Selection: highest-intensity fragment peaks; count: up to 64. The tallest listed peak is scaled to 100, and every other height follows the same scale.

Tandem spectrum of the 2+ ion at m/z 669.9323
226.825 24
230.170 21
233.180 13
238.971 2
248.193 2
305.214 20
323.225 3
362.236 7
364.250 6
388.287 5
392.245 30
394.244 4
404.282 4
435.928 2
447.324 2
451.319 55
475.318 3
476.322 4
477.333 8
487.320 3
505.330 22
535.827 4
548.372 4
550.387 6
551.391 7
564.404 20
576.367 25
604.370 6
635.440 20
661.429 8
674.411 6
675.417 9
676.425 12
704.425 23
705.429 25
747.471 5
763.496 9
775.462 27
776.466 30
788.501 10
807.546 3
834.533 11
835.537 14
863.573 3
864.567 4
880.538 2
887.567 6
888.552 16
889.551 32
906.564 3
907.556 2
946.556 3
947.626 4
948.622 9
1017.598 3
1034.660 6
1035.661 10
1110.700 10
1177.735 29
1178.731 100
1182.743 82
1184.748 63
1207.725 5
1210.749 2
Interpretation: (tmtpro)-SLAQALK(tmtpro) (confident, 99%)
Formula: C48[13C]14H109N11[15N]4O16; Precursor mass error: -2.0 ppm; Matched intensity: 35%; Bond coverage: 6 of 6; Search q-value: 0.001; From protein: Putative glycosyltransferase (Bd1868, Q6MLY5); Protein positions: 337-343; Residues the ladder does not order: none
Annotation:
ion	m/z
y(1)	451.319
b(1)	392.245
b(5)	775.462
b(3)	576.367
b(4)	704.425
b(2)	505.330
y(3)	635.440
whole tag	305.214
y(2)	564.404
b(6)	888.552
a(4)	676.425
y(5)	834.533
y(4)	763.496
a(2)	477.333
a(1)	364.250
a(5)	747.471
a(3)	548.372
y(6)	947.626
b(2)-H2O	487.320

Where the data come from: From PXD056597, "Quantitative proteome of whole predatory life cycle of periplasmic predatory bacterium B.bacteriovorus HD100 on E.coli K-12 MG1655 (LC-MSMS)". Taxonomy: Bdellovibrio bacteriovorus HD100. Conditions of this sample: strain: HD100 and K-12 MG1655; material: cell pellet; genotype: wild type; medium: Ca/HEPES buffer. Digestion protease: trypsin. The mass spectrometer used for acquisition was Orbitrap Fusion Lumos.